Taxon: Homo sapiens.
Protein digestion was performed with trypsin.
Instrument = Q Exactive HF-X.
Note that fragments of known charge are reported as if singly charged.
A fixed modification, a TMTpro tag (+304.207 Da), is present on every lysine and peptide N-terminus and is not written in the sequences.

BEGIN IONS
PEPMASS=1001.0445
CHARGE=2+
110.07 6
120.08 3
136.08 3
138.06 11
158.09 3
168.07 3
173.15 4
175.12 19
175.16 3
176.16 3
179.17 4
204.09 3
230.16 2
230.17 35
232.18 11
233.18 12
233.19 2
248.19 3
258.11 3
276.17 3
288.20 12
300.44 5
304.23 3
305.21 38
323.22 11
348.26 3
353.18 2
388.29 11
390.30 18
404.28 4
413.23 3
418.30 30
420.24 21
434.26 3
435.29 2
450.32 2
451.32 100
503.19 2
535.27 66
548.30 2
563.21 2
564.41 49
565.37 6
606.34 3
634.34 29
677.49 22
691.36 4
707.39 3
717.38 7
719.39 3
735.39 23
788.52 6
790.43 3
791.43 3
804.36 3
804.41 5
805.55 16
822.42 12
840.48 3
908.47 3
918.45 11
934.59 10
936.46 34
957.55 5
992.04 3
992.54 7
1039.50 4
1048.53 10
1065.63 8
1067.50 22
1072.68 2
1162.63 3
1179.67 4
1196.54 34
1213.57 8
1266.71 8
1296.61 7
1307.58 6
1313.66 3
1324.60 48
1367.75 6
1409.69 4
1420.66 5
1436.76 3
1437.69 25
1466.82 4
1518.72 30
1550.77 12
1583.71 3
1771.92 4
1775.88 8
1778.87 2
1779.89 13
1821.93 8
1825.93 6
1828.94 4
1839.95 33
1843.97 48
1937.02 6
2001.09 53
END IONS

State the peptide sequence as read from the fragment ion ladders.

The precursor appears at m/z 1001.0445 with charge 2+; its neutral mass is 2000.074 Da.

Starting from water plus a proton (19.018), the y series reads from the C-terminus:
y1 451.32: +432.30 = K(+304.21)
y2 564.41: +113.09 = L/I
y3 677.49: +113.08 = L/I
y4 805.55: +128.06 = Q
y5 934.59: +129.04 = E
y6 1065.63: +131.04 = M
y7 1179.67: +114.04 = N
y8 1266.71: +87.04 = S
y9 1367.75: +101.04 = T
y10 1466.82: +99.07 = V
Interval from the last y ion to the full peptide (MH+): 534.26 = tentatively D + D, after taking off the terminal +304.21

b ladder from the N-terminus, baseline proton = 1.007:
b1 420.24: +419.23 = D with the terminal +304.21
b2 535.27: +115.03 = D
b3 634.34: +99.07 = V
b4 735.39: +101.05 = T
b5 822.42: +87.03 = S
b6 936.46: +114.04 = N
b7 1067.50: +131.04 = M
b8 1196.54: +129.04 = E
b9 1324.60: +128.06 = Q
b10 1437.69: +113.09 = L/I
b11 1550.77: +113.08 = L/I
Difference between MH+ less water and the last b ion: 432.30 = K(+304.21)

For the matched peptide, DDVTSNMEQIIK, the calculated mass is 2000.075 Da. Note that the steps do not separate L from I.

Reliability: 99%
Fragment ions:
258.11 internal EQ
305.21 whole tag
420.24 b1
451.32 y1
503.19 internal NMEQ
535.27 b2
564.41 y2
606.34 a3
634.34 b3
677.49 y3
707.39 a4
717.38 b4-H2O
735.39 b4
788.52 y4-NH3
791.43 y11++
804.41 b5-H2O
805.55 y4
822.42 b5
908.47 a6
918.45 b6-H2O
934.59 y5
936.46 b6
992.04 p-H2O++
992.54 p-NH3++
1039.50 a7
1065.63 y6
1067.50 b7
1179.67 y7
1196.54 b8
1266.71 y8
1296.61 a9
1307.58 b9-NH3
1324.60 b9
1367.75 y9
1409.69 a10
1420.66 b10-NH3
1437.69 b10
1466.82 y10
1550.77 b11
2001.09 p